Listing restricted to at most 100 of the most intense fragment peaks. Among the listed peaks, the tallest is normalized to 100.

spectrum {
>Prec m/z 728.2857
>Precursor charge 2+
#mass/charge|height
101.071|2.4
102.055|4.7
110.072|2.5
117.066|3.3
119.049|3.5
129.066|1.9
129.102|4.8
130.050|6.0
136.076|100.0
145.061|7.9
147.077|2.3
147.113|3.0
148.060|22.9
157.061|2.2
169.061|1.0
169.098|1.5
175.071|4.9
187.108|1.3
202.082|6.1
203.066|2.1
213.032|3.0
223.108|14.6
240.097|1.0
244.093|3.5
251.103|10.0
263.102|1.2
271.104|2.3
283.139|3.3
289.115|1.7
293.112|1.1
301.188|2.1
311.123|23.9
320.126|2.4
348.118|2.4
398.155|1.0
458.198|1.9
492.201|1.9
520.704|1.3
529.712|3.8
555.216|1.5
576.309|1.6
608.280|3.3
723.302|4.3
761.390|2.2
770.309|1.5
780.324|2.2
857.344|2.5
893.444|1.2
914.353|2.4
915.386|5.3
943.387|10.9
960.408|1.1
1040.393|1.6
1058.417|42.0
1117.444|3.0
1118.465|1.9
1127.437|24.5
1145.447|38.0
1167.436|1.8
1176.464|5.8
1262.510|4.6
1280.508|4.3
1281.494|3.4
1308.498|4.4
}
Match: SGGSYRDGYDSYE (very strong)
Molecular formula: C61H82N16O26
Calculated monoisotopic mass: 1454.5586 Da
Precursor mass error: -1.2 ppm
Explained intensity: 79%
Cleavages seen: 10 of 12
From protein: Cold inducible RNA binding protein b isoform 3 (cirbpb, A0A8M1P6M4)
Location: 191-203
Protein's organism: Danio rerio
What each peak is:
136.08  immonium Y
1058.42  b10
1145.45  b11
1127.44  b11-H2O
311.12  y2
148.06  y1
223.11  int(SY-CO)
943.39  b9
251.10  int(SY)
145.06  b2
202.08  b3
130.05  y1-H2O
175.07  int(DS-CO)
102.06  immonium E
1308.50  b12
1280.51  a12
723.30  b7
529.71  b10^2+
117.07  a2
608.28  b6
271.10  b4-H2O
780.32  b8
203.07  int(DS)
289.12  b4
520.70  b10-H2O^2+
293.11  y2-H2O
398.16  y3

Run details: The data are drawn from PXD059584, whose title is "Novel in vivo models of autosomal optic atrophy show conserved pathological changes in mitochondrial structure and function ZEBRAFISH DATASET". The biological source of the sample is Danio rerio. 25 larval heads lysed in LYSE buffer with beads and sonication; iST kit (PreOmics) digestion; C18 nano-LC (Ultimate 3000 RSLCnano) on Q Exactive, HCD; MaxQuant label-free quantification. Conditions of this sample: material: larval heads. The protein sample was treated with trypsin for digestion. MS/MS acquired on Q Exactive. Fragments with a clear isotope pattern were recalculated as singly charged ions.